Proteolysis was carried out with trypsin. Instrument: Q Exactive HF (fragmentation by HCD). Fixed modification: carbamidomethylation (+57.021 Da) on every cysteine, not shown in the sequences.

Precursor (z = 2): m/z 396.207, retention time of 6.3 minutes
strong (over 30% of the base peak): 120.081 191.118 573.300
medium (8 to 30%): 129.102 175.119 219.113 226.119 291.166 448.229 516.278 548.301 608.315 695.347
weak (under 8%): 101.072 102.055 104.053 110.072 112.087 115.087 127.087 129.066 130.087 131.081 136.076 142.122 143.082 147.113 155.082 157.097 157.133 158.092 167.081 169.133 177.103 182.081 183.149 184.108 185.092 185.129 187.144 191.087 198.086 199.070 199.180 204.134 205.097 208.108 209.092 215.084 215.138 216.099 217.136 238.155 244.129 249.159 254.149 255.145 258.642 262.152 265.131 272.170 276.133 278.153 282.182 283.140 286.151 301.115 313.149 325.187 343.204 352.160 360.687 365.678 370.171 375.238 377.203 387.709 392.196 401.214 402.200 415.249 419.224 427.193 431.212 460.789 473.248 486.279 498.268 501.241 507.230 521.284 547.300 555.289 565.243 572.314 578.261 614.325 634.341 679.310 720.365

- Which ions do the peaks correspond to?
  147.113 → y1
204.134 → y2
291.166 → y3
419.224 → y4
516.278 → y5
258.642 → y5^2+
573.300 → y6
720.365 → y7
360.687 → y7^2+
219.113 → b2
276.133 → b3
501.241 → b5
129.102 → y1-H2O
130.087 → y1-NH3
401.214 → y4-H2O
402.200 → y4-NH3
498.268 → y5-H2O
555.289 → y6-H2O
191.118 → a2
473.248 → a5
127.087 → internal GP-CO
155.082 → internal GP
177.103 → internal FG-CO
198.086 → internal QS-H2O
205.097 → internal FG
216.099 → internal QS
226.119 → internal PQ
283.140 → internal GPQ
313.149 → internal PQS
370.171 → internal GPQS
101.072 → Imm-Q
120.081 → Imm-F

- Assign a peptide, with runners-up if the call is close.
  AFGPQSGK, secure

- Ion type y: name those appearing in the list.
  y1, y2, y3, y4, y5, y6 and y7.

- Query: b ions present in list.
  b2, b3 and b5.

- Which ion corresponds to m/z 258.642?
  Assignment for m/z 258.642: y5^2+, i.e. the last 5 residues (PQSGK), charge 2+.

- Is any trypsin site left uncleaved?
  None were missed.